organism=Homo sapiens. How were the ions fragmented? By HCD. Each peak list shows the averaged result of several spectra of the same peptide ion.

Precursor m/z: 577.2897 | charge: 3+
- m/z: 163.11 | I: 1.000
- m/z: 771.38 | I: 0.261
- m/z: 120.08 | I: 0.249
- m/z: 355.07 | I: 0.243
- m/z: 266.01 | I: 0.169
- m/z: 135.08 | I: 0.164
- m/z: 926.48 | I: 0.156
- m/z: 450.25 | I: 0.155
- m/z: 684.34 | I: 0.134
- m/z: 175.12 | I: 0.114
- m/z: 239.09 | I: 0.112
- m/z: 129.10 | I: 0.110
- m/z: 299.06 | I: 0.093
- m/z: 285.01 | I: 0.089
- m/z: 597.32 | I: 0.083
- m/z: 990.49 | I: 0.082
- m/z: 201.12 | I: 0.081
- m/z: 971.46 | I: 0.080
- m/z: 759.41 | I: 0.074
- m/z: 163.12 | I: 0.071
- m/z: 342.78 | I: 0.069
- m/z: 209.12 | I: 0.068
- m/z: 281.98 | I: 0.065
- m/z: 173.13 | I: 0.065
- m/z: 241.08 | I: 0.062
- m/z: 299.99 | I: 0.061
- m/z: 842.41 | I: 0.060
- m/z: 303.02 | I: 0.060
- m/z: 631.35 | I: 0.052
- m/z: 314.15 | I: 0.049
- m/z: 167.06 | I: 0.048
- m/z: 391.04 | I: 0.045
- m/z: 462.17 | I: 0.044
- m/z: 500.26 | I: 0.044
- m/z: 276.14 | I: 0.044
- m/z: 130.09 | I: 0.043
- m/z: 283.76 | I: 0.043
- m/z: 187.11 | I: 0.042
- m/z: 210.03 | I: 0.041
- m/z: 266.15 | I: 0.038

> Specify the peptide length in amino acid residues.
It contains 15 residues.

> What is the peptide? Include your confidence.
FPSVSLQEASSFFQR (99%)

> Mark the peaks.
771.38 y6, 120.08 F immonium, 450.25 y3, 684.34 y5, 175.12 y1, 597.32 y4, 971.46 y8, 759.41 b7, 842.41 y7, 631.35 b6, 314.15 b3-H2O

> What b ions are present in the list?
b6 and b7.